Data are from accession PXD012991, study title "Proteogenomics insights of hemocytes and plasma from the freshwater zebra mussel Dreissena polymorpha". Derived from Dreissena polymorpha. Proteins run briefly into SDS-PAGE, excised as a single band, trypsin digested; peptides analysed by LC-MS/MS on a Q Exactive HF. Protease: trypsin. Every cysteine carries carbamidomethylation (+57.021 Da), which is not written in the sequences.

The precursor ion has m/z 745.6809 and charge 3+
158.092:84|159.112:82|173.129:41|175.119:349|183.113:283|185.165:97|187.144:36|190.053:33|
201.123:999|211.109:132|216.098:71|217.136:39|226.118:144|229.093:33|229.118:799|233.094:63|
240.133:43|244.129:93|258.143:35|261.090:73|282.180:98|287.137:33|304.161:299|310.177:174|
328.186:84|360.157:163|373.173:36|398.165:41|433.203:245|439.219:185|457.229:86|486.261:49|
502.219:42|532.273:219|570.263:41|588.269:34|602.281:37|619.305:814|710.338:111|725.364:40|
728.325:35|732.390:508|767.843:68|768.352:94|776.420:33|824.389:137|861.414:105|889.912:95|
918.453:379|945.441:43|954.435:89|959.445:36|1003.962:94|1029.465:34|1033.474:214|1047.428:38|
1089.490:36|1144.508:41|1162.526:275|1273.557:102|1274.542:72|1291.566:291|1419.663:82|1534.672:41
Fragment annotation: y1-NH3 158.09, y1 175.12, a2 201.12, b2-H2O 211.11, b2 229.12, internal EM-CO 233.09, internal KE-H2O 240.13, internal DK 244.13, internal KE 258.14, internal EM 261.09, y2-NH3 287.14, y2 304.16, b3-H2O 310.18, b3 328.19, internal VEM 360.16, internal DKE 373.17, y3 433.20, b4-H2O 439.22, b4 457.23, y4 532.27, b5-H2O 570.26, b5 588.27, y5-NH3 602.28, y5 619.31, y12++ 710.34, y6 732.39, y13++ 767.84, y14++ 824.39, y15++ 889.91, y8 918.45, y16++ 954.44, y17++ 1003.96, y9 1033.47, y10-H2O 1144.51, y10 1162.53, y11-H2O 1273.56, y11-NH3 1274.54, y11 1291.57, y12 1419.66, y13 1534.67
Leading candidate: EVVEMLDKEEN[Deamidated]GELSVEER (prob. 0.99)
PTMs: deamidation on N11 | Cleavages seen: 16 of 18 | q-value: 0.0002 | Species: Dreissena polymorpha | Observed mass: 2234.021 Da | Order taken from the database: E1-V2, G12-E13